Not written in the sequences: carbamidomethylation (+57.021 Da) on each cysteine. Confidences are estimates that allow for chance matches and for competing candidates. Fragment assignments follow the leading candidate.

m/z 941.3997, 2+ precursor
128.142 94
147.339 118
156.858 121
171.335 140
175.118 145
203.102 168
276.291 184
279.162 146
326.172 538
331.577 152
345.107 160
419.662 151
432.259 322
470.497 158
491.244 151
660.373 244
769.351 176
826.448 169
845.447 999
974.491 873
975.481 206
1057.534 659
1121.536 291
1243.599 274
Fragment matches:
y1 +R	175.118
y4 +GTV	432.259
y6 +VE	660.373
y8 +GQ	845.447
y9 +E	974.491
y10 +M[Oxidation]	1121.536
y10-CH4SO	1057.534
a2	203.102
int. DDN	345.107
Match: TEDDNWM[Oxidation]EGQVEGTVR (fairly confident, 90%)
Formula: C76H116N22O32S; Error: +0.1 ppm; Bond coverage: 6 of 15; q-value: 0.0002; Protein's organism: Trichoplusia ni; Neutral mass: 1880.785 Da

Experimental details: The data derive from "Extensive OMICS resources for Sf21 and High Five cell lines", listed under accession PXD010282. The study covers Spodoptera frugiperda and Trichoplusia ni. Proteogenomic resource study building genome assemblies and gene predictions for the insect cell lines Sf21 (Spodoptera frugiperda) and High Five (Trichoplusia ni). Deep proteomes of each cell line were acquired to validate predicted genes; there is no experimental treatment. Sample conditions: strain: High Five; material: cells; extract: tryptic peptides, high pH reversed-phase prefractionated; method: MaxQuant Andromeda peak list, HCD FTMS. Enzyme used for proteolysis: trypsin. Fragment peaks have been charge-reduced to 1+ wherever their charge could be determined.